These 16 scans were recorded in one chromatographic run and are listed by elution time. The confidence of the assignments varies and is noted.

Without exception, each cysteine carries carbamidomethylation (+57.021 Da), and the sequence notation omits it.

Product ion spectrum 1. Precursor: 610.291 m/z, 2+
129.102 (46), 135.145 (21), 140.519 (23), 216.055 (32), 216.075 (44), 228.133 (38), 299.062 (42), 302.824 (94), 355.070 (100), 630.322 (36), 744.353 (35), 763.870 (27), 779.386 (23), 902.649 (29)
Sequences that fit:
1. LNTM(ox)NPDDRK 0.90
Molecular formula: C48H82N16O19S; Bond coverage: 3 of 9
Explained peaks: y5 (630.322) | y6 (744.353) | b2 (228.133) | y1-H2O (129.102)

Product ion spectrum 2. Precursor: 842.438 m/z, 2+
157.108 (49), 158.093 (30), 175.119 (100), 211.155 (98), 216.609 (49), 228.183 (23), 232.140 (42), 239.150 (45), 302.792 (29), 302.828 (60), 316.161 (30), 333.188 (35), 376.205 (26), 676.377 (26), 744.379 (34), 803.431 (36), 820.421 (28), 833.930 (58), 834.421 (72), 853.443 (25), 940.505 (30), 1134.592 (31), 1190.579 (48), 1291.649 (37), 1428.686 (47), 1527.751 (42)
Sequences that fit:
1. RVHTSYHQAVTATGR 0.99
Molecular formula: C71H114N26O22; Bond coverage: 9 of 14
Explained peaks: y1 (175.119) | y2 (232.140) | y3 (333.188) | y8 (803.431) | y9 (940.505) | y11 (1190.579) | y12 (1291.649) | y13 (1428.686) | y14 (1527.751) | b6 (744.379) | y1-H2O (157.108) | y1-NH3 (158.093) | y3-NH3 (316.161) | b2-NH3 (239.150) | b3-NH3 (376.205) | a2 (228.183) | parent-NH3 2+ (833.930)

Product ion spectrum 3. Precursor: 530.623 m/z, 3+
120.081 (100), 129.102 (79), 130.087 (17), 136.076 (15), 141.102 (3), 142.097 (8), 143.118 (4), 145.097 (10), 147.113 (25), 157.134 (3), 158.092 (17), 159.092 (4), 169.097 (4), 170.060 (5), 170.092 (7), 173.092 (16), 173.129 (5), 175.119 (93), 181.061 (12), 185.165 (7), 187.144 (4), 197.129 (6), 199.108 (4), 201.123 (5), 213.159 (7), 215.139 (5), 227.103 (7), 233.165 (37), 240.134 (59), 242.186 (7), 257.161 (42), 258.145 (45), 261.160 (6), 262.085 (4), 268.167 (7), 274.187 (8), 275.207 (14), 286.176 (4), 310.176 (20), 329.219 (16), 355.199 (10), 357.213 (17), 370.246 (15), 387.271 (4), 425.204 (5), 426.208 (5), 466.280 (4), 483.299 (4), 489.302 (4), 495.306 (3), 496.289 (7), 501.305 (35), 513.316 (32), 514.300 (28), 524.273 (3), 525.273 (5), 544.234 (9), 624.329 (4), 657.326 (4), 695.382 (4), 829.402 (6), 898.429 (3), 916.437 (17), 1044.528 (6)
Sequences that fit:
1. FLTALKGENDPEKK 0.90
Molecular formula: C71H116N18O23; Bond coverage: 6 of 13
Explained peaks: y1 (147.113) | y2 (275.207) | y4 (501.305) | y8 (916.437) | y9 (1044.528) | b2 (261.160) | y1-H2O (129.102) | y1-NH3 (130.087) | y8-H2O (898.429) | a2 (233.165) | int(LTA-H2O) (268.167) | int(LTA) (286.176) | int(PEK) (355.199) | int(ALKG) (370.246) | imm F (120.081)

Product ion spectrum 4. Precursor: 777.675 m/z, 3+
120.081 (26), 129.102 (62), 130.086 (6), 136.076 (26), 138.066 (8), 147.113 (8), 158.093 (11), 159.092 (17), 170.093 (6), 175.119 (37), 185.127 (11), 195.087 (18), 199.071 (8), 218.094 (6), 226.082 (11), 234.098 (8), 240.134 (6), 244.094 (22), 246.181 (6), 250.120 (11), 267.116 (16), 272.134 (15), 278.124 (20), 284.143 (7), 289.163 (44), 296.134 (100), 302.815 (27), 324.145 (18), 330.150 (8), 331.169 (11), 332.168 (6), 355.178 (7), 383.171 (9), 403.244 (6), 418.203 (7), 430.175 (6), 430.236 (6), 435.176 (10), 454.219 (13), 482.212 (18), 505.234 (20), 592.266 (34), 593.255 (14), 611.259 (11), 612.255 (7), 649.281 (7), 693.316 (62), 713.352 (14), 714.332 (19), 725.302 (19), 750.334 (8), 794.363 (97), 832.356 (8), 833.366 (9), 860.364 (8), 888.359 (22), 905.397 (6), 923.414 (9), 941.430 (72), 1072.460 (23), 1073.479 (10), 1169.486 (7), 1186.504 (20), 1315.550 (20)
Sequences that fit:
1. TGHWENYKENMFTTSSENR 0.99
Molecular formula: C99H143N29O35S; Bond coverage: 16 of 18
Explained peaks: y1 (175.119) | y2 (289.163) | y3 (418.203) | y4 (505.234) | y5 (592.266) | y6 (693.316) | y7 (794.363) | y8 (941.430) | y9 (1072.460) | y10 (1186.504) | y11 (1315.550) | b3 (296.134) | b4 (482.212) | b5 (611.259) | b6 (725.302) | b7 (888.359) | y1-NH3 (158.093) | y2-NH3 (272.134) | y8-H2O (923.414) | y10-NH3 (1169.486) | y11-H2O 2+ (649.281) | b3-H2O (278.124) | b5-H2O (593.255) | a4 (454.219) | a7 (860.364) | int(GH) (195.087) | int(EN-H2O) (226.082) | int(EN) (244.094) | int(HW) (324.145) | imm F (120.081) | imm Y (136.076) | imm W (159.092)

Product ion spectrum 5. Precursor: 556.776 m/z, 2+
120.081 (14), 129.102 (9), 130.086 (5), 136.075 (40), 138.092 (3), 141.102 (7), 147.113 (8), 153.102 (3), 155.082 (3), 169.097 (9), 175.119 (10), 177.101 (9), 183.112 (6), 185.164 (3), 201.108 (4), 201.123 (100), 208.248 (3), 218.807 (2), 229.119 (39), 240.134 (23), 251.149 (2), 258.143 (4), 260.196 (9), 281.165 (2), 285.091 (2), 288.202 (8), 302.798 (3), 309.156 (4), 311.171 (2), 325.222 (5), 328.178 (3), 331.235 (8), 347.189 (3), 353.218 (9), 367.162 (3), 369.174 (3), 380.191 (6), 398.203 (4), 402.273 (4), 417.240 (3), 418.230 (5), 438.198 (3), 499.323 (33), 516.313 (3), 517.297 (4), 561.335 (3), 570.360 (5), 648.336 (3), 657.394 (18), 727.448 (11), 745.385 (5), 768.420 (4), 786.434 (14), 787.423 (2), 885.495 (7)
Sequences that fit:
1. GFYPMVAAEK 0.99
Molecular formula: C52H77N11O14S; Bond coverage: 6 of 9
Explained peaks: y1 (147.113) | y3 (347.189) | y4 (418.230) | y5 (517.297) | y6 (648.336) | y7 (745.385) | y1-H2O (129.102) | y1-NH3 (130.086) | y2-H2O (258.143) | a2 (177.101) | imm F (120.081) | imm Y (136.075)
Likely interfering peptide: DLVESAPAALK, charge 2, m/z 557.31; its peaks: b2 (229.119) | y2 (260.196) | y3 (331.235) | y5 (499.323) | y6 (570.360) | y7 (657.394) | y8 (786.434) | y9 (885.495)

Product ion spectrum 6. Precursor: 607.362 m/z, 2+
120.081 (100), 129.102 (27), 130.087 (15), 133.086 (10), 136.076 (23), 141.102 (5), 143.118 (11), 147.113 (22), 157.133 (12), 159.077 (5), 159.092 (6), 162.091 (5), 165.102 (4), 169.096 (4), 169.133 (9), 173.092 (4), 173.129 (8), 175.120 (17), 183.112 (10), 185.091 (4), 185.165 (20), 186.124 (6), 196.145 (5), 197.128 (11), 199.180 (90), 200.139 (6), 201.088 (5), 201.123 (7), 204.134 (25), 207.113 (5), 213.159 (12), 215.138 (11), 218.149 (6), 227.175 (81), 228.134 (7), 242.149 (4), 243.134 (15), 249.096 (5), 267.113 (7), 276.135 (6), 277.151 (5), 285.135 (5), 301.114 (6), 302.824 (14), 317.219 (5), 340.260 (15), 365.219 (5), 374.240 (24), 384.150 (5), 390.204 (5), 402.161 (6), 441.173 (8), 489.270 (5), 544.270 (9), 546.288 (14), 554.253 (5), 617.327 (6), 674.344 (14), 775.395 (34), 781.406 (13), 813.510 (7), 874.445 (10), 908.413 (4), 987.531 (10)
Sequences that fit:
1. IILVTGAGDGIGK 0.99
Molecular formula: C54H96N14O17; Bond coverage: 11 of 12
Explained peaks: y1 (147.113) | y2 (204.134) | y3 (317.219) | y4 (374.240) | y5 (489.270) | y6 (546.288) | y7 (617.327) | y8 (674.344) | y9 (775.395) | b2 (227.175) | b3 (340.260) | y1-H2O (129.102) | y1-NH3 (130.087) | y2-H2O (186.124) | a2 (199.180) | int(TG) (159.077) | int(VT-CO) (173.129) | int(VT-H2O) (183.112) | int(LV-CO) (185.165) | int(VT) (201.123) | int(LV) (213.159) | int(GIG) (228.134) | int(GAGD) (301.114)

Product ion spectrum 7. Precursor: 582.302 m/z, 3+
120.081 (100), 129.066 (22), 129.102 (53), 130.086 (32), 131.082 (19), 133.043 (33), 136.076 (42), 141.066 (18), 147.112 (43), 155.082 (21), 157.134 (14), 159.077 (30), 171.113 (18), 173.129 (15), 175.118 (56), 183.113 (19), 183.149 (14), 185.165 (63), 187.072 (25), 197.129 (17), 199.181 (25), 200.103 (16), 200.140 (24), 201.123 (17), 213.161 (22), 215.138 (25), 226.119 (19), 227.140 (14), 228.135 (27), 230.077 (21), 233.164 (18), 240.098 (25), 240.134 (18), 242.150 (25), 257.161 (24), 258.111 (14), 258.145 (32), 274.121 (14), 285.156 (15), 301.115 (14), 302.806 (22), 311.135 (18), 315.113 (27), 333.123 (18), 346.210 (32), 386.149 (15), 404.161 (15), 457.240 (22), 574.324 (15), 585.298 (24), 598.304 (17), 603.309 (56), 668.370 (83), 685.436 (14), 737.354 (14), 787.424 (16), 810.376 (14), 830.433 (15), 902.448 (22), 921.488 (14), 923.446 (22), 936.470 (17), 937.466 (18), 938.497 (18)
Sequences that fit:
1. VLCATALGENIEQAQK 0.90
Molecular formula: C73H125N21O26S; Bond coverage: 5 of 15
Explained peaks: y1 (147.112) | y3 (346.210) | y5 (603.309) | y7 (830.433) | b2 (213.161) | y1-H2O (129.102) | y1-NH3 (130.086) | y2-H2O (257.161) | y2-NH3 (258.145) | y4-NH3 (457.240) | y5-H2O (585.298) | b6-H2O (598.304) | a2 (185.165) | int(ALG) (242.150) | int(GEN) (301.115) | int(CAT-H2O) (315.113) | int(CAT) (333.123) | int(CATA) (404.161) | imm C(cam) (133.043)

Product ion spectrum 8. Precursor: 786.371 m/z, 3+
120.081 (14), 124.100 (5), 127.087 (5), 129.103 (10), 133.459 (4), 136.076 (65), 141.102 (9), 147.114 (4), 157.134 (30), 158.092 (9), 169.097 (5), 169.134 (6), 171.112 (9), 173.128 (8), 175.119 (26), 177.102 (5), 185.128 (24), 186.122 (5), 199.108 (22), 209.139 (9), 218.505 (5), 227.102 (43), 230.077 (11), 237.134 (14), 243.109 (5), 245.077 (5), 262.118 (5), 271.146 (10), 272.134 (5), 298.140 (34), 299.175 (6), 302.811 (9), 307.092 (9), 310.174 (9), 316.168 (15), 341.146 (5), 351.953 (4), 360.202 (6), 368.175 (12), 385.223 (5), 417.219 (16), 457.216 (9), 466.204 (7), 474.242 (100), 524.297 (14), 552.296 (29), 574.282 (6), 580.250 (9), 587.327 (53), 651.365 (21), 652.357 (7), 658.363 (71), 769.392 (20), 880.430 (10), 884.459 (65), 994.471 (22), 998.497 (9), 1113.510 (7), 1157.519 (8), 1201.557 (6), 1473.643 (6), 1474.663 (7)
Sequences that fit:
1. ALMVHVGGDNYSDNPEALGGGGAR 0.99
Molecular formula: C98H153N31O35S; Bond coverage: 14 of 23
Explained peaks: y1 (175.119) | y4 (360.202) | y5 (417.219) | y6 (474.242) | y7 (587.327) | y8 (658.363) | y10 (884.459) | y11 (998.497) | b2 (185.128) | b3 (316.168) | b5 (552.296) | b6 (651.365) | b9 (880.430) | b10 (994.471) | b14 (1473.643) | y1-NH3 (158.092) | y6-NH3 (457.216) | y9-H2O (769.392) | a2 (157.134) | a5 (524.297) | int(LG) (171.112) | int(PE-CO) (199.108) | int(VH-CO) (209.139) | int(PE) (227.102) | int(DN) (230.077) | int(VH) (237.134) | int(GGGA) (243.109) | int(PEA) (298.140) | int(NPE) (341.146) | int(MVH) (368.175) | imm Y (136.076)

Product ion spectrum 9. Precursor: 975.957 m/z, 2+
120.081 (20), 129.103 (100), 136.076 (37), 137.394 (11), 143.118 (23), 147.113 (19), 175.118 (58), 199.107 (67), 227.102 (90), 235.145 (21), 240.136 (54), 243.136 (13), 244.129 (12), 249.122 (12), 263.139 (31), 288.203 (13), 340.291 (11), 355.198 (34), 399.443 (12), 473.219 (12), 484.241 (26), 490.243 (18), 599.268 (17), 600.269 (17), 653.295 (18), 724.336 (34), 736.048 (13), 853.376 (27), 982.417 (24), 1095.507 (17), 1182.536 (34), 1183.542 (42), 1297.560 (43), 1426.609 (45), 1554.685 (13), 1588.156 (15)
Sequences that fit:
1. GLPEKEDSLEEAYWER 0.99
Molecular formula: C86H127N21O31; Bond coverage: 11 of 15
Explained peaks: y1 (175.118) | y3 (490.243) | y4 (653.295) | y5 (724.336) | y6 (853.376) | y7 (982.417) | y8 (1095.507) | y9 (1182.536) | y10 (1297.560) | y11 (1426.609) | y12 (1554.685) | y3-NH3 (473.219) | a2 (143.118) | int(PEK) (355.198) | imm Y (136.076) | y9 13C (1183.542)

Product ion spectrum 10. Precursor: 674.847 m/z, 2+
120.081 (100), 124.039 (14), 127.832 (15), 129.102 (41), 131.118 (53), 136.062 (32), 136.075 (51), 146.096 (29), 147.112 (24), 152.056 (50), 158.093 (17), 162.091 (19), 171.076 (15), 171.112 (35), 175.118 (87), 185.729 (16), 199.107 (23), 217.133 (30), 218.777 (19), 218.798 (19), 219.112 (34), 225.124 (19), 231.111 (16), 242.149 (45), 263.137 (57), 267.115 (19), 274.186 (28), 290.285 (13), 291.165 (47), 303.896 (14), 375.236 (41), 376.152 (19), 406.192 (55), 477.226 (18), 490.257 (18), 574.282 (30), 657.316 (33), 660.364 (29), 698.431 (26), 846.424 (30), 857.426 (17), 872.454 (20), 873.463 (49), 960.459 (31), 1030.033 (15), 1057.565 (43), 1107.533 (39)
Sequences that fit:
1. LQFNGEAVDLSR 0.99
Molecular formula: C58H93N17O20; Bond coverage: 7 of 11
Explained peaks: y1 (175.118) | y3 (375.236) | y4 (490.257) | y6 (660.364) | y8 (846.424) | y9 (960.459) | y10 (1107.533) | b2 (242.149) | y1-NH3 (158.093) | b2-NH3 (225.124) | imm F (120.081)

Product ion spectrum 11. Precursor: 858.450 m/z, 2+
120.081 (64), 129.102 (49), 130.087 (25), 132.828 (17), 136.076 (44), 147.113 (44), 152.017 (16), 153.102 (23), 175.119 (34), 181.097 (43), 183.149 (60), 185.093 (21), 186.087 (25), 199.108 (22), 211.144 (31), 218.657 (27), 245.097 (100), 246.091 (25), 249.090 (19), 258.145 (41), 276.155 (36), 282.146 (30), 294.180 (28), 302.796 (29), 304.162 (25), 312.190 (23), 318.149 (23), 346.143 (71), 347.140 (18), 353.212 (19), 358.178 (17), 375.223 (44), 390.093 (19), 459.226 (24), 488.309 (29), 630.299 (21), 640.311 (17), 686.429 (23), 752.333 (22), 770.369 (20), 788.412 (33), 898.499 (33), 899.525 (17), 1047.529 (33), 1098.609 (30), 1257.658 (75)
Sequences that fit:
1. LPM(ox)TPLTSAGQDIVEK 0.99
Molecular formula: C74H126N18O26S; Bond coverage: 9 of 15
Explained peaks: y1 (147.113) | y2 (276.155) | y3 (375.223) | y4 (488.309) | y7 (788.412) | y10 (1047.529) | y12 (1257.658) | b2 (211.144) | b3 (358.178) | b4 (459.226) | y1-H2O (129.102) | y1-NH3 (130.087) | y2-H2O (258.145) | b3-CH4SO (294.180) | a2 (183.149) | int(TPL) (312.190) | int(PM(ox)T) (346.143)

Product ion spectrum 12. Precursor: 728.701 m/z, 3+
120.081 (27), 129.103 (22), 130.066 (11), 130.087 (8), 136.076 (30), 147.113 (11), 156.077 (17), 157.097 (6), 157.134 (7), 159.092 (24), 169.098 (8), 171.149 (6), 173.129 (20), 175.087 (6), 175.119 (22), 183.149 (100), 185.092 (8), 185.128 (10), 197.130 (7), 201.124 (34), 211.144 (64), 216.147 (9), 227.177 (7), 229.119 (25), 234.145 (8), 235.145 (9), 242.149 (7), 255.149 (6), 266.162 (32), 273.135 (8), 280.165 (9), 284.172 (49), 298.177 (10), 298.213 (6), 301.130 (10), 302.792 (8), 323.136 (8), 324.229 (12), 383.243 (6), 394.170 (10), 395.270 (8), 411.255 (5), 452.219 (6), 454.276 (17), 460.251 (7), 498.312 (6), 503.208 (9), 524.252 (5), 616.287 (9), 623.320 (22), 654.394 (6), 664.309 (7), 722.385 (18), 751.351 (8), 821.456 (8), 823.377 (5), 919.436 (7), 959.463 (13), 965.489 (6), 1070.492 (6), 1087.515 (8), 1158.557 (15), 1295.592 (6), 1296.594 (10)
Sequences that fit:
1. LSPLLAMYHAQNFEDAVHK 0.99
Molecular formula: C99H150N26O28S; Bond coverage: 11 of 18
Explained peaks: y1 (147.113) | y2 (284.172) | y3 (383.243) | y4 (454.276) | y8 (959.463) | y9 (1087.515) | y10 (1158.557) | y11 (1295.592) | b2 (201.124) | b3 (298.177) | b4 (411.255) | y1-H2O (129.103) | y1-NH3 (130.087) | y2-H2O (266.162) | y9-NH3 (1070.492) | b3-H2O (280.165) | a2 (173.129) | int(LLA) (298.213) | int(PLL) (324.229) | int(AMYH) (503.208) | imm F (120.081) | imm Y (136.076) | y11 13C (1296.594)
Likely interfering peptide: YYSHLSPAWDGSVVYVADR, charge 3, m/z 729.02; its peaks: y1 (175.119) | y4 (460.251) | y5 (623.320) | b5 (664.309) | y6 (722.385) | y7 (821.456) | b8 (919.436)

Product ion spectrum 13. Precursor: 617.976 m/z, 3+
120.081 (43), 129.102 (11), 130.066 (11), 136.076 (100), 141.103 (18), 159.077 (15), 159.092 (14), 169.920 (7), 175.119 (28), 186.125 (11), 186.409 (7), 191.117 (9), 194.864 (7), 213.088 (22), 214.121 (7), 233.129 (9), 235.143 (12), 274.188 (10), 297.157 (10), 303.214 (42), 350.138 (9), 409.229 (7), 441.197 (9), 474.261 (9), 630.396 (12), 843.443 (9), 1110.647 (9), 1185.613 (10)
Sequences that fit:
1. GEYVAFPDIDDVIDKR 0.90
Molecular formula: C83H126N20O28; Bond coverage: 5 of 15
Explained peaks: y1 (175.119) | y2 (303.214) | y5 (630.396) | y10 (1185.613) | b3 (350.138) | a2 (159.077) | int(PD) (213.088) | int(PDID) (441.197) | imm F (120.081) | imm Y (136.076)

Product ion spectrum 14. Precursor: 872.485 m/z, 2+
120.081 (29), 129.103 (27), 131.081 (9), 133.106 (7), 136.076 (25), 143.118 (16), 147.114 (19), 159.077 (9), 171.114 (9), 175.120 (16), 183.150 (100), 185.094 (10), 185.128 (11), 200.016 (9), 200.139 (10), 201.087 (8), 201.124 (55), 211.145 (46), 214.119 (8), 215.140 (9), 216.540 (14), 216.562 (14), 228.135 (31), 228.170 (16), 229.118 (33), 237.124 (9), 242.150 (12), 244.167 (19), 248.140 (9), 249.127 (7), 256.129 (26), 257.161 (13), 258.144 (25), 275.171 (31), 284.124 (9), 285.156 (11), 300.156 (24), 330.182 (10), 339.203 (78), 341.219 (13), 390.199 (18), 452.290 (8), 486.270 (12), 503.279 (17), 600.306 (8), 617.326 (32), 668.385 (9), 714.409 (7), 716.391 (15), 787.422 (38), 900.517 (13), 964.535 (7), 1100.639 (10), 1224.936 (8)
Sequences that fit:
1. SAPIQFSLIAVNLDQK 0.99
Molecular formula: C79H130N20O24; Bond coverage: 11 of 15
Explained peaks: y1 (147.114) | y2 (275.171) | y3 (390.199) | y4 (503.279) | y5 (617.326) | y6 (716.391) | y7 (787.422) | y8 (900.517) | y10 (1100.639) | b2 (159.077) | b3 (256.129) | y1-H2O (129.103) | y2-H2O (257.161) | y2-NH3 (258.144) | y5-NH3 (600.306) | a2 (131.081) | a3 (228.135) | int(AVN) (285.156) | int(PIQ) (339.203) | int(PIQF) (486.270) | imm F (120.081)

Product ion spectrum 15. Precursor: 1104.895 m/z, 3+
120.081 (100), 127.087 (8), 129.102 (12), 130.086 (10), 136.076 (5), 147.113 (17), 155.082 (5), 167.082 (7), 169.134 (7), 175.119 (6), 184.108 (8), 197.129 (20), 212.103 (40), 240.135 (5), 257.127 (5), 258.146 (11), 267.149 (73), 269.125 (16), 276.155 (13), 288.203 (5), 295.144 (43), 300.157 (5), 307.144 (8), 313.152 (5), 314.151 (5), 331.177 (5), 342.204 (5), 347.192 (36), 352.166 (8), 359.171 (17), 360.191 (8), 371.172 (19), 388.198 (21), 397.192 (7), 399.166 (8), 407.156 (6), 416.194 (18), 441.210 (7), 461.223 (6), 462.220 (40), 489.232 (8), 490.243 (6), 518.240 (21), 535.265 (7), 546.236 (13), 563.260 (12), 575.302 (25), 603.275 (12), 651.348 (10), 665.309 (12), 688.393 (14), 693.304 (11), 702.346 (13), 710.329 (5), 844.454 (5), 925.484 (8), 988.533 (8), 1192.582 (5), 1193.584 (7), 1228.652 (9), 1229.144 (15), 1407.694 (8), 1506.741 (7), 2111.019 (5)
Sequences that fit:
1. FFFGPNFPSQQQSIRPFEGLGSGVIIDAEK 0.90
Molecular formula: C154H226N38O44; Bond coverage: 11 of 29
Explained peaks: y1 (147.113) | y2 (276.155) | y3 (347.192) | y4 (462.220) | y5 (575.302) | y6 (688.393) | y10 (988.533) | y16 2+ (844.454) | y23 2+ (1228.652) | b2 (295.144) | b6 (710.329) | y1-H2O (129.102) | y1-NH3 (130.086) | y2-H2O (258.146) | b6-NH3 (693.304) | a2 (267.149) | int(GP-CO) (127.087) | int(GP) (155.082) | int(PN-CO) (184.108) | int(PN) (212.103) | int(QQ) (257.127) | int(GPN) (269.125) | int(EGL) (300.157) | int(PSQ) (313.152) | int(IID) (342.204) | int(FFG) (352.166) | int(PNF) (359.171) | int(FGPN) (416.194) | int(PSQQ) (441.210) | imm F (120.081) | y23 2+ 13C (1229.144)

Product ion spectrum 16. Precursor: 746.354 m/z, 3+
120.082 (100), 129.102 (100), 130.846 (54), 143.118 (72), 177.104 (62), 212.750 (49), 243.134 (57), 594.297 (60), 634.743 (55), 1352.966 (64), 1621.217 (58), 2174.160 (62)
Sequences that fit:
1. IELGFGLDVAECMAHSAFNR 0.60
2. anything else 0.40
Explained peaks: y5 (594.297) | b2 (243.134) | imm F (120.082)

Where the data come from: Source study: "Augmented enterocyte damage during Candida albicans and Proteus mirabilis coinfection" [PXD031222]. Organisms in this study: Candida albicans and Proteus mirabilis HI4320. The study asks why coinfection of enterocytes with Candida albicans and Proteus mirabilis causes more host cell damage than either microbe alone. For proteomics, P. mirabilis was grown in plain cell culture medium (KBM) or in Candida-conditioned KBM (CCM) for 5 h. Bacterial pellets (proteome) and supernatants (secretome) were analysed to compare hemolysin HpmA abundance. Sample details: strain: HI4320; medium: KBM cell culture medium; treatment: none (unconditioned medium); time: 5 h. The peptides result from digestion with trypsin. Data acquired on Q Exactive HF.